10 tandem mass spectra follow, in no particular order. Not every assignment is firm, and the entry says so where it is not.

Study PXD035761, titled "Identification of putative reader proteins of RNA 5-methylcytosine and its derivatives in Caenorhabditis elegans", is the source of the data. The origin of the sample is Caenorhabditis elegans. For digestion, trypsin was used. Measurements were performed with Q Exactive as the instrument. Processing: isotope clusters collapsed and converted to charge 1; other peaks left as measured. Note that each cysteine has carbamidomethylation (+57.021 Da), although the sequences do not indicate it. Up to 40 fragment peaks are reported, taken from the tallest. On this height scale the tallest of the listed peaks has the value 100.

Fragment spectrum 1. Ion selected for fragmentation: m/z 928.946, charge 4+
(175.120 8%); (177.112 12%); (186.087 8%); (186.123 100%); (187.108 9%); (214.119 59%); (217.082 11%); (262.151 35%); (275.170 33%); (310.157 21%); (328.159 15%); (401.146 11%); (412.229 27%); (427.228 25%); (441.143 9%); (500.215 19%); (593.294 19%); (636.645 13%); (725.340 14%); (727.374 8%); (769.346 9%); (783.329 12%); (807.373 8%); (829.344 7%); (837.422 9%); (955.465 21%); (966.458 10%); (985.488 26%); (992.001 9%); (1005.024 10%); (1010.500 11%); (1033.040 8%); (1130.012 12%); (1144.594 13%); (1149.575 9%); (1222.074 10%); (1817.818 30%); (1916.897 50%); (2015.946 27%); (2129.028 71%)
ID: NVNVKPGDMVSEGQELVVMEAM[Oxidation]K[Biotin]MQNSLHAGK - very low, 25% or NVNVKPGDMVSEGQELVVM[Oxidation]EAMK[Biotin]MQNSLHAGK - very low, 10% or something unlisted - medium, 65%
Peak assignments, assuming the first: [(186.123, "a2"), (2129.028, "y17"), (214.119, "b2"), (1916.897, "y15"), (275.170, "y3"), (1817.818, "y14"), (2015.946, "y16"), (412.229, "y4"), (985.488, "y9"), (427.228, "b4"), (955.465, "b9"), (500.215, "int PGDMV"), (328.159, "b3"), (401.146, "int PGDM"), (217.082, "int SE"), (1222.074, "y20(2+)"), (187.108, "y2-NH3"), (837.422, "y8-NH3"), (186.087, "int GQ")]

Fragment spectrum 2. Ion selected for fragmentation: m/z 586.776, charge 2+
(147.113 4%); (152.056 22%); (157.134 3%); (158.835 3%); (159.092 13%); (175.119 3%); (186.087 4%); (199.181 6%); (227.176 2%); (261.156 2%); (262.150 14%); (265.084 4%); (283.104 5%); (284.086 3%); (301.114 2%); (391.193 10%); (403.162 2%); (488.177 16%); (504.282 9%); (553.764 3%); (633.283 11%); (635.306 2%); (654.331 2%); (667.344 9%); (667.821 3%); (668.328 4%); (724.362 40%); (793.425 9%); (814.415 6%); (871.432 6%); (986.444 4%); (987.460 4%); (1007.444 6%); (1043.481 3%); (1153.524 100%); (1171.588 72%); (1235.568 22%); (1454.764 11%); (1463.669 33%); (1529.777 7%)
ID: QGDFGYLESR at M+1 - high, 99%
Intensity explained: 26%
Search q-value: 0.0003
Taxon: Caenorhabditis elegans
Peak assignments: [(724.362, "y6"), (488.177, "b5-NH3"), (262.150, "y2"), (391.193, "y3"), (667.344, "y5"), (504.282, "y4"), (871.432, "y7"), (283.104, "b3-H2O"), (186.087, "b2"), (986.444, "y8"), (284.086, "b3-NH3"), (1043.481, "y9"), (175.119, "y1"), (301.114, "b3")]

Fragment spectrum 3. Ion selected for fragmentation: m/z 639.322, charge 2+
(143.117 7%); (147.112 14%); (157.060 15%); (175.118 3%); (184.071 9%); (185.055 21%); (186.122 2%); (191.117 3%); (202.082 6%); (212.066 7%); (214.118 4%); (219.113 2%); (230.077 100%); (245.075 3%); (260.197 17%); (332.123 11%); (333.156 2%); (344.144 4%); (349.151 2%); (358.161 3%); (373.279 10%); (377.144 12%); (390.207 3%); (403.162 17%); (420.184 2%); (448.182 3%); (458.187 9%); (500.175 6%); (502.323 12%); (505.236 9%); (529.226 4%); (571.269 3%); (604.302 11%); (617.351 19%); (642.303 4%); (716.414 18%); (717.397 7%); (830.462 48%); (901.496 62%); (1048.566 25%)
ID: N[Deamidated]NFANVDEILK - medium, 65% or NN[Deamidated]FANVDEILK - very low, 35%
Taxon: Caenorhabditis elegans
Peak assignments, assuming the first: [(230.077, "b2"), (901.496, "y8"), (830.462, "y7"), (1048.566, "y9"), (617.351, "y5"), (716.414, "y6"), (260.197, "y2"), (147.112, "y1"), (502.323, "y4"), (377.144, "b3"), (373.279, "y3"), (458.187, "int NVDE"), (212.066, "b2-H2O"), (202.082, "a2"), (344.144, "int VDE"), (214.118, "int NV"), (358.161, "int DEI"), (191.117, "int FA-CO"), (448.182, "b4"), (245.075, "int DE"), (333.156, "int NFA"), (219.113, "int FA"), (186.122, "int NV-CO"), (420.184, "a4"), (349.151, "a3")]

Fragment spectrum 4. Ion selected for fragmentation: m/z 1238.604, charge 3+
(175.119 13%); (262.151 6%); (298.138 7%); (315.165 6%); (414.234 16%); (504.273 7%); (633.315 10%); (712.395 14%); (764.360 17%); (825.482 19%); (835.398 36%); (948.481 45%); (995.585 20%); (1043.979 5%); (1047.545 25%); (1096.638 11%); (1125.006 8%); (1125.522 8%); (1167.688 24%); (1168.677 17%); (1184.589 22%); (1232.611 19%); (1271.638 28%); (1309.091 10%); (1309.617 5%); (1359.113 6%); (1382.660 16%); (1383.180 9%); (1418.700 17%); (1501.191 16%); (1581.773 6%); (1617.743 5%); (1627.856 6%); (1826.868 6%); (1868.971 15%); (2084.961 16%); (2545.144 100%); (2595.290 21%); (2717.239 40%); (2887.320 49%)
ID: KLGDQGLLGITAPAEYGGSGMN[Deamidated]YFSHVIAMEELSR at M+1 - low, 60% or KLGDQGLLGITAPAEYGGSGMNYFSHVIAMEELSR at M+2 - very low, 30%
Taxon: Caenorhabditis elegans
Peak assignments, assuming the first: [(948.481, "y8"), (835.398, "y7"), (1271.638, "y11"), (1047.545, "y9"), (1167.688, "b12"), (1184.589, "y10"), (995.585, "b10"), (1232.611, "precursor-NH3(3+)"), (825.482, "b8"), (1418.700, "y12"), (764.360, "y6"), (414.234, "b4"), (1501.191, "y28(2+)"), (1868.971, "b20-NH3"), (712.395, "b7"), (175.119, "y1"), (1096.638, "b11"), (1309.091, "y24(2+)"), (633.315, "y5"), (1383.180, "b27(2+)"), (1125.006, "y20(2+)"), (504.273, "y4"), (298.138, "int PAE"), (1627.856, "b16"), (262.151, "y2"), (1581.773, "y13")]

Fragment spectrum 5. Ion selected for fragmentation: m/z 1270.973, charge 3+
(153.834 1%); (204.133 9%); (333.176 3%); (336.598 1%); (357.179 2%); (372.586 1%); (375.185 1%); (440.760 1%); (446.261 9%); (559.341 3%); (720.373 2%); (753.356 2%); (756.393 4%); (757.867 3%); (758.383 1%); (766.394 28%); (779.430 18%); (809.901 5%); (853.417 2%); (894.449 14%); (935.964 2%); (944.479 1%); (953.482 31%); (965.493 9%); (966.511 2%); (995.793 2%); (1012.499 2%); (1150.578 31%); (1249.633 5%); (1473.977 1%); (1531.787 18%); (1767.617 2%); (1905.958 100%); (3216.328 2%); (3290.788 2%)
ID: ESPPEIFGVRNVSVPLGEAAFLHCSTRSAGEVEIR - very low, 35% or something unlisted - medium, 65%
Peak assignments: [(1905.958, "precursor(2+)"), (1150.578, "y21(2+)"), (756.393, "b14(2+)")]

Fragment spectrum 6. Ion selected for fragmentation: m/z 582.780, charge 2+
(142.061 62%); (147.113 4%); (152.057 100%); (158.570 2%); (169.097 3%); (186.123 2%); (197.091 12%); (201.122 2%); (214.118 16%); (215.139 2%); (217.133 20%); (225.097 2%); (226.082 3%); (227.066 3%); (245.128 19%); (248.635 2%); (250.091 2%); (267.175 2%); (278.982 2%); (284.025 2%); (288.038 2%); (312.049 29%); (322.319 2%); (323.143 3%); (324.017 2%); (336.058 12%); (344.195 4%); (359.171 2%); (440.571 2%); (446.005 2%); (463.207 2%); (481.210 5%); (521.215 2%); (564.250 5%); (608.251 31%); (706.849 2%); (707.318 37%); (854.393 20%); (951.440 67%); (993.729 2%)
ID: VNPFVSSDS[Formyl]GK - low, 50% or VNPFVSS[Formyl]DSGK - very low, 35% or something unlisted - very low, 15%
Taxon: Caenorhabditis elegans
Peak assignments, assuming the first: [(951.440, "y9"), (707.318, "y7"), (608.251, "y6"), (854.393, "y8"), (214.118, "b2"), (197.091, "b2-NH3"), (344.195, "int PFV"), (147.113, "y1"), (521.215, "y5"), (186.123, "a2"), (359.171, "int NPF")]

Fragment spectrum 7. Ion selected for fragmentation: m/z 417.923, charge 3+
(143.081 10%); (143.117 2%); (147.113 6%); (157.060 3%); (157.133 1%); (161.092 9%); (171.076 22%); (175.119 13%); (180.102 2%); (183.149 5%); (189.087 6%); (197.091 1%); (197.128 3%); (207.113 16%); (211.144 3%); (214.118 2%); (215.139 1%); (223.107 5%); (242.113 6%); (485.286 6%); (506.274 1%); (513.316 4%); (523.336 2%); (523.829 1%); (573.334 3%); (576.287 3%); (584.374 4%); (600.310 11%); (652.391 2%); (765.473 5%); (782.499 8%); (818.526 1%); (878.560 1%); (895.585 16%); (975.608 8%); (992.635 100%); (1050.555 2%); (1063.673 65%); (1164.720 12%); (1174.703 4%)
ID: STAPLIRPIQR - high, 99%
Intensity explained: 76%
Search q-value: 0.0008
Taxon: Caenorhabditis elegans
Termini: one end was not made by the enzyme
Peak assignments: [(992.635, "y8"), (1063.673, "y9"), (171.076, "b2-H2O"), (895.585, "y7"), (175.119, "y1"), (1164.720, "y10"), (161.092, "a2"), (975.608, "y8-NH3"), (782.499, "y6"), (242.113, "b3-H2O"), (189.087, "b2"), (183.149, "int PL-CO"), (765.473, "y6-NH3"), (513.316, "y4"), (211.144, "int PL"), (652.391, "y5-NH3"), (523.829, "y9-NH3(2+)"), (878.560, "y7-NH3")]

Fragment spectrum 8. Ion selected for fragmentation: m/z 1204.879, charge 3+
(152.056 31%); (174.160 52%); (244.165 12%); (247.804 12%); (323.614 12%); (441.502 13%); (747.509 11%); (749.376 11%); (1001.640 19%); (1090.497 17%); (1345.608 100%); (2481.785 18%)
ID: ASYDPYTQPAAPVSSYPSQQQPSAGYYDNYAPK at M+1 - low, 60% or something unlisted - low, 40%
Peak assignments: [(1345.608, "y12"), (1090.497, "y9"), (244.165, "y2")]

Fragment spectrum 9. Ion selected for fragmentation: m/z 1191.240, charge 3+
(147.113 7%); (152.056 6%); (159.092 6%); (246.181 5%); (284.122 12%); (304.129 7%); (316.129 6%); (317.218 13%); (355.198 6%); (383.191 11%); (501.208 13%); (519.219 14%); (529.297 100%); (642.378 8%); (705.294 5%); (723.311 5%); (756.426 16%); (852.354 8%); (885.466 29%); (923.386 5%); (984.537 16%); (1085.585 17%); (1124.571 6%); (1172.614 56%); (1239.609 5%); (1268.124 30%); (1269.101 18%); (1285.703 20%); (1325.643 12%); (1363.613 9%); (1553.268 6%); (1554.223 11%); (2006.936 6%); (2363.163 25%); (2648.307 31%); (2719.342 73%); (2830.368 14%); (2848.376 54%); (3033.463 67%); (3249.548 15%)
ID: SSFGSAWEALGDDATREETFQLSTVENIPDAVK at M+1 - high, 99%
Intensity explained: 81%
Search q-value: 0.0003
Taxon: Caenorhabditis elegans
Peak assignments: [(529.297, "y5"), (2719.342, "y25"), (1172.614, "y11"), (2848.376, "y26"), (2648.307, "y24"), (1268.124, "y23(2+)"), (885.466, "y8"), (2363.163, "y21"), (1285.703, "y12"), (1085.585, "y10"), (756.426, "y7"), (984.537, "y9"), (3249.548, "y30"), (2830.368, "y26-H2O"), (519.219, "b6-H2O"), (317.218, "y3"), (284.122, "int PDA"), (383.191, "int PDAV"), (642.378, "y6"), (852.354, "b8"), (304.129, "b3-H2O"), (147.113, "y1"), (1124.571, "y20(2+)"), (159.092, "imm W"), (1553.268, "y28(2+)"), (316.129, "int WE"), (723.311, "b7"), (1239.609, "y22(2+)"), (246.181, "y2"), (705.294, "b7-H2O"), (923.386, "b9")]

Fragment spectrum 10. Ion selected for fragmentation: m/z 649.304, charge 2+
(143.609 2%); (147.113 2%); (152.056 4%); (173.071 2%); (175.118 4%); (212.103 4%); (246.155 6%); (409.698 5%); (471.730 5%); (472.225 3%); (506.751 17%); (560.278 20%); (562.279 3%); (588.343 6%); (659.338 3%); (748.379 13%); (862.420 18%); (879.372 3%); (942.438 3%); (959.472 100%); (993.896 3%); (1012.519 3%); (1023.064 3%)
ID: SSYPNCSVQVR at M+1 - high, 99%
Intensity explained: 66%
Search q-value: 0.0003
Taxon: Caenorhabditis elegans
Peak assignments: [(959.472, "y8"), (862.420, "y7"), (748.379, "y6"), (588.343, "y5"), (471.730, "y8-NH3(2+)"), (212.103, "int PN"), (175.118, "y1"), (942.438, "y8-NH3")]